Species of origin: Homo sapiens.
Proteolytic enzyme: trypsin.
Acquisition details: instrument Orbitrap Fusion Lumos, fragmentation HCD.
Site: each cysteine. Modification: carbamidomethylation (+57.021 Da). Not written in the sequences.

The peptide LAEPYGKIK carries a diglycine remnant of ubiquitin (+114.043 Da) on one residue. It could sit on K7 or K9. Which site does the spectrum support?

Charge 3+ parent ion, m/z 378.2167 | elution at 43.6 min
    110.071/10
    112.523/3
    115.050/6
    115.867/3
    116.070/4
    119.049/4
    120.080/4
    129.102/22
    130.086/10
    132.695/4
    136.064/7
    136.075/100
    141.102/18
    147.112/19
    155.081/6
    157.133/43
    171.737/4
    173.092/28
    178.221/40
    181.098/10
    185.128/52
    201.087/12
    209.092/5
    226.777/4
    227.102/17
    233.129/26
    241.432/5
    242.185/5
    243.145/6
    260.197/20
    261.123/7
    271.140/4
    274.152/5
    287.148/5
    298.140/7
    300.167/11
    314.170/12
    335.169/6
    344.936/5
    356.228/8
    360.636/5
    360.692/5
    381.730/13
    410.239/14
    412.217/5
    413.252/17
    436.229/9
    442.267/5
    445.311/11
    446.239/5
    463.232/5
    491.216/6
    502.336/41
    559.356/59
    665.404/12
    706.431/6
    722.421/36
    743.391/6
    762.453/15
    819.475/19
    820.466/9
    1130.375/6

Localization to K7 is in line with y(1) at 147.112 and y(2) at 260.197; localization to K9 is not. K7 bears the modification, and the peptide is LAEPYGK[GG]IK.

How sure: 99%
Interpreted peaks: {"y(1)-H2O": 129.102, "y(1)-NH3": 130.086, "imm Y": 136.075, "y(1)": 147.112, "a(2)": 157.133, "int AE-CO": 173.092, "b(2)": 185.128, "int AE": 201.087, "int EP-H2O": 209.092, "int EP": 227.102, "int PY-CO": 233.129, "y(2)-H2O": 242.185, "y(2)": 260.197, "int PY": 261.123, "int AEP": 298.140, "int GK[GG]": 300.167, "b(3)": 314.170, "int K[GG]I": 356.228, "y(6)(2+)": 410.239, "int GK[GG]I": 413.252, "int YGK[GG]": 463.232, "y(3)": 502.336, "y(4)": 559.356, "y(5)": 722.421, "y(6)": 819.475}